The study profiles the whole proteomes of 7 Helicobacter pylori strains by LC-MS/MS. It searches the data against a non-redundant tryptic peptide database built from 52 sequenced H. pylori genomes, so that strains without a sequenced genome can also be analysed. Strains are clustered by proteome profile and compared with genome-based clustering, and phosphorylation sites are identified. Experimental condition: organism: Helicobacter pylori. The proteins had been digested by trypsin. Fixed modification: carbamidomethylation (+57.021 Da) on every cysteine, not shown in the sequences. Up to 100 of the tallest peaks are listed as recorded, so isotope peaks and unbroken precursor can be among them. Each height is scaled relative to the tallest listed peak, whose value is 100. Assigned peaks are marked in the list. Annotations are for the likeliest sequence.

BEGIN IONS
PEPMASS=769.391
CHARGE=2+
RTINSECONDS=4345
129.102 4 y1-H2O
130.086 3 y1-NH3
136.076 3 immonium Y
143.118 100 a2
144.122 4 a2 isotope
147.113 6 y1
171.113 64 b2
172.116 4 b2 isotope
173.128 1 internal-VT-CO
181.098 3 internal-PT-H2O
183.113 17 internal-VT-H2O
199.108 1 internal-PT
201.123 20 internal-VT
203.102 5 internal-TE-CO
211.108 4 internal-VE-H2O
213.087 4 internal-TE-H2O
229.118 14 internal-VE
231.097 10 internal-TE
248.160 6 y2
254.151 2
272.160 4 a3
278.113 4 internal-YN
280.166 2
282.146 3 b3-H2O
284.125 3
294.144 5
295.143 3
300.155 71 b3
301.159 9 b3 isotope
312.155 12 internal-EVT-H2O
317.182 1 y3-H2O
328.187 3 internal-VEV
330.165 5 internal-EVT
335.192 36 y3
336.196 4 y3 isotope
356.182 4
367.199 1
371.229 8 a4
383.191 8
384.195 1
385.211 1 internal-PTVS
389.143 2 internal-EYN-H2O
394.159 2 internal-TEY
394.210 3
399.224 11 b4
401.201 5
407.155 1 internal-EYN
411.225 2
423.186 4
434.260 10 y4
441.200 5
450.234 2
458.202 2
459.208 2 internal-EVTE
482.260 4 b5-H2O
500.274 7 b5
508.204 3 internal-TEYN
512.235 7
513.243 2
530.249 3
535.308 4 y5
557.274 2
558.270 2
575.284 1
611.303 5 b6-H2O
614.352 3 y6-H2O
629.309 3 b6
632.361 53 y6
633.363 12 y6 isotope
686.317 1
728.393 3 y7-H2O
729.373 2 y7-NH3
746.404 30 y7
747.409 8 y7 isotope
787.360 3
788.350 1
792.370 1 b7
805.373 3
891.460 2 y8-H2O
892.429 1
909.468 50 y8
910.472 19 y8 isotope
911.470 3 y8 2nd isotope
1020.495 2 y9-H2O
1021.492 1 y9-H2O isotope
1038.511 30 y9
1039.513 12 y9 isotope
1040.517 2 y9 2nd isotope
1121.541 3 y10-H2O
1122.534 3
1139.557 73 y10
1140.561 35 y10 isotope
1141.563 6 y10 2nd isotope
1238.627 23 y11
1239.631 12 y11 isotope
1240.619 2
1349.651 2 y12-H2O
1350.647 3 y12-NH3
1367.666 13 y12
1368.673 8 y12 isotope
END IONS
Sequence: AVEVTEYNPTVSTK
Est. probability: 99%
Theoretical neutral mass: 1536.7672 Da
Intensity explained: 92%
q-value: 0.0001
Measured neutral mass: 1536.767 Da
Order not shown by the fragments: A1-V2